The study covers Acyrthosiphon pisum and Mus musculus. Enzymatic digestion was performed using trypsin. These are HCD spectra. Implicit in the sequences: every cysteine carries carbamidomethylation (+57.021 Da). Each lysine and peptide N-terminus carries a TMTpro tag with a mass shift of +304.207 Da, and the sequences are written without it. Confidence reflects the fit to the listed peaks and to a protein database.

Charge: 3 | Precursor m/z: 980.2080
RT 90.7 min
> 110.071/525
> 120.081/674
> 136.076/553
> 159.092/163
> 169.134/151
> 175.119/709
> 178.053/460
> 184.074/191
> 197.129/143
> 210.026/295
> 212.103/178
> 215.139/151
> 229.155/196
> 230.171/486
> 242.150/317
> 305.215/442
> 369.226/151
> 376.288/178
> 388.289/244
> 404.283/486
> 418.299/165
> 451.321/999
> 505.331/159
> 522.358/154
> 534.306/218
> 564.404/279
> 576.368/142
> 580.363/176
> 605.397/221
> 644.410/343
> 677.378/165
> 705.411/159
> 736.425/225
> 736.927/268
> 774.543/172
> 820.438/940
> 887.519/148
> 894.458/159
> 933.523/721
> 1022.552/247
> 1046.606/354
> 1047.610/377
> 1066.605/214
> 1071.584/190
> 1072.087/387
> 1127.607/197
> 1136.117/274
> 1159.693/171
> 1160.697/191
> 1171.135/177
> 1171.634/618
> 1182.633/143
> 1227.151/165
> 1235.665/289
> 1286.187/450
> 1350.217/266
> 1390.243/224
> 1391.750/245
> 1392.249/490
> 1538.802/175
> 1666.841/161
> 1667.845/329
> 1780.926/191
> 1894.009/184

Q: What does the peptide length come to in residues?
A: 20 residues.

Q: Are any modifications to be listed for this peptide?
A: No, there is none to report.

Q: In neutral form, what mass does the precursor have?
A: The neutral mass is 2937.602 Da, from (m/z − 1.00728) × 3.

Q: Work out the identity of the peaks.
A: 175.119 [y1+], 305.215 [intact tag], 376.288 [a1+], 404.283 [b1+], 505.331 [b2+], 576.368 [b3+], 705.411 [b4+], 820.438 [b5+], 933.523 [b6+], 1046.606 [b7+], 1047.610 [b7+ iso1], 1066.605 [y6+], 1159.693 [b8+], 1160.697 [b8+ iso1], 1666.841 [y11+]

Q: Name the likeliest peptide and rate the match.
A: {"VTAEDLILIENELDIKCGER": "99%"}